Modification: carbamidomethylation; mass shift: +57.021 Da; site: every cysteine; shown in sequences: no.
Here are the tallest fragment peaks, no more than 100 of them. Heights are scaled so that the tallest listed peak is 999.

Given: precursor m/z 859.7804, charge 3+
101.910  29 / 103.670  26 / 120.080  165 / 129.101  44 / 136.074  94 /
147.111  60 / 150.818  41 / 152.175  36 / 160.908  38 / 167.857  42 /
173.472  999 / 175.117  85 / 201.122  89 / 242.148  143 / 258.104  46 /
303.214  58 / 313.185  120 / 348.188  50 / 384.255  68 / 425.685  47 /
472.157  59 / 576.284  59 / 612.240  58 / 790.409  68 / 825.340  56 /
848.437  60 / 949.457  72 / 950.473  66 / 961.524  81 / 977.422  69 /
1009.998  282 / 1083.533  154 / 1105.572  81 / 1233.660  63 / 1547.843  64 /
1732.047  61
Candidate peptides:
* LQAVFPSGDDPFASALITSELDKR, probability 90%
Formula: C115H181N29O38
Theoretical neutral mass: 2576.3122 Da
Mass error: +2.8 ppm
Intensity explained: 33%
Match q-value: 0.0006
Precursor neutral mass: 2576.319 Da
Order taken from the database: L1-Q2, P6-D10, P11-L16, T18-D22
Fragment ions: 175.12 [y1 +R]; 303.21 [y2 +K]; 848.44 [y7]; 961.52 [y8 +I]; 1547.84 [y14]; 1010.00 [y19 2+]; 1083.53 [y20 2+ +F]; 242.15 [b2 +LQ]; 313.19 [b3 +A]; 120.08 [F immonium]

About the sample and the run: Species of origin: Labeo rohita. Sample conditions: material: intestine tissue; treatment: vehicle (PBS injection); time: 48 hours post infection. Protease used: trypsin. MS/MS on Orbitrap Fusion, fragmentation by HCD.